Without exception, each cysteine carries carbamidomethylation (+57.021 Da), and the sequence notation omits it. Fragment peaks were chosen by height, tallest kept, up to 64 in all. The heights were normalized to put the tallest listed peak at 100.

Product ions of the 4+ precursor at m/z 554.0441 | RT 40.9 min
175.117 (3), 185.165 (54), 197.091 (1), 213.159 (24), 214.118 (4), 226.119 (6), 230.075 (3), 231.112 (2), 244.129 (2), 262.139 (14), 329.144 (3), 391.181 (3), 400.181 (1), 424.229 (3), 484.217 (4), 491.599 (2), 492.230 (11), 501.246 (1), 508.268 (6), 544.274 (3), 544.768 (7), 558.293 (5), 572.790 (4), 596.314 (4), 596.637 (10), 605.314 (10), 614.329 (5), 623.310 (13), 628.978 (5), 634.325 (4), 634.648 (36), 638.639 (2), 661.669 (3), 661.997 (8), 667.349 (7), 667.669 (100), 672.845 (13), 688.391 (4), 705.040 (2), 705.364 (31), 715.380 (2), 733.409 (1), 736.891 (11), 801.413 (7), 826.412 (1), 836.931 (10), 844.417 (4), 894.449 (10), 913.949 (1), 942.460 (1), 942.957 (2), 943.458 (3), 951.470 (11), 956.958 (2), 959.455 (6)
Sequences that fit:
#1 VLVNDAQ[+0.9840]KVTEGQQERLER (0.98)
Chemical formula: C92H157N29O34
Precursor error: +1.1 ppm
Intensity explained: 74%
Bonds covered: 12 of 18
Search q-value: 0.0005
From protein: Transcription intermediary factor 1-beta (TRIM28, Q13263)
Location: 312-330
Protein's organism: Homo sapiens
Ion assignments:
- y1 +R, 175.117
- y8(2+), 508.268
- y9(2+) +E, 572.790
- y10(2+) +T, 623.310
- y11(2+) +V, 672.845
- y12(2+) +K, 736.891
- y12(3+), 491.599
- y13(2+) +Q[+0.9840], 801.413
- y14(2+) +A, 836.931
- y14(3+), 558.293
- y15(2+) +D, 894.449
- y15(3+), 596.637
- y16(2+) +N, 951.470
- y16(3+), 634.648
- y17(3+) +V, 667.669
- y18(3+) +L, 705.364
- b2 +VL, 213.159
- y16-18(2+), 942.460
- y16-17(2+), 942.957
- a2, 185.165
- int VN, 214.118
- int ND, 230.075
- int VND, 329.144
- int VNDA, 400.181
- y16-17(2+)+i, 943.458

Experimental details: The sample under study is from Homo sapiens. The sample: strain: HEK293T; material: cells; genotype: FLAG-KAP1 overexpression. Protease used: trypsin. Fragmentation was carried out by HCD, with Q Exactive as the instrument.